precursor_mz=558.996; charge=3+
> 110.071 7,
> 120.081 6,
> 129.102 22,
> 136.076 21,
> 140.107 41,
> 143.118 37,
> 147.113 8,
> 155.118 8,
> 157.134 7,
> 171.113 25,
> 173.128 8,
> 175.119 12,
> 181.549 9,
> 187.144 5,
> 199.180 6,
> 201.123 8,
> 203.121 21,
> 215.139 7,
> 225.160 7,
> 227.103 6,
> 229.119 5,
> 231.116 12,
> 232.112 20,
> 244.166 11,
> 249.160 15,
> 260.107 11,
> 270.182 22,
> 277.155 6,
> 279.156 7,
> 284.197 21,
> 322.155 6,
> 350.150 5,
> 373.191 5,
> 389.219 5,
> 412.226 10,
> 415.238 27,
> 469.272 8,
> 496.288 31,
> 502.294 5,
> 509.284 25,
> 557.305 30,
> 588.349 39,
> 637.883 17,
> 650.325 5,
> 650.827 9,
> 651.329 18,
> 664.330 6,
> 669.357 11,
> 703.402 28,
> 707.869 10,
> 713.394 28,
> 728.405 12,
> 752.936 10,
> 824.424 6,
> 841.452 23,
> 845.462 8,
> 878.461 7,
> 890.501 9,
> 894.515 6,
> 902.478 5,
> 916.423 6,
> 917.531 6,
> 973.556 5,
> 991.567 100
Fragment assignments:
147.11  y1 +K
412.23  y3 +HQ
509.28  y4 +P
894.52  y8
991.57  y9 +P
496.29  y9^2
588.35  y10^2 +K(+56.03)
637.88  y11^2 +V
703.40  y12^2 +M
469.27  y12^3
752.94  y13^2 +V
502.29  y13^3
171.11  b2 +GL
270.18  b3 +V
129.10  y1-H2O
973.56  y9-H2O
143.12  a2
415.24  int(MVK(+56.03))
110.07  immonium H
Top candidate: GLVMVK(+56.03)PGSIKPHQK
Probability: 0.90
PTMs: propionylation on K6 | Intensity explained: 46% | Bonds covered: 9 of 14 | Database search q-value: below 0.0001 | Protein: Elongation factor Tu, mitochondrial (TUFM, P49411) | Location: 340-354 | Measured neutral mass: 1673.966 Da | Order not fixed by the main ion series: G1-L2, G8-K11, H13-Q14

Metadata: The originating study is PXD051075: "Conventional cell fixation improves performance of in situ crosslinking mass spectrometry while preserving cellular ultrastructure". Species listed for the study: Escherichia coli and Homo sapiens. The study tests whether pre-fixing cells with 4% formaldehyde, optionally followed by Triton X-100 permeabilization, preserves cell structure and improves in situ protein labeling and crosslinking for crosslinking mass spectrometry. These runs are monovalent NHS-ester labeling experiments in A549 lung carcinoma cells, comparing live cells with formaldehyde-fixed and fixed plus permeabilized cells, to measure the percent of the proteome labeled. The sample: strain: A549; material: cells; treatment: 4% formaldehyde fixation; dose: 1 mM labeling reagent; time: 30 min labeling; medium: Ham's F-12K with 10% FBS. Proteins were proteolysed with trypsin. Tandem mass spectra were obtained on Orbitrap Eclipse by means of HCD fragmentation.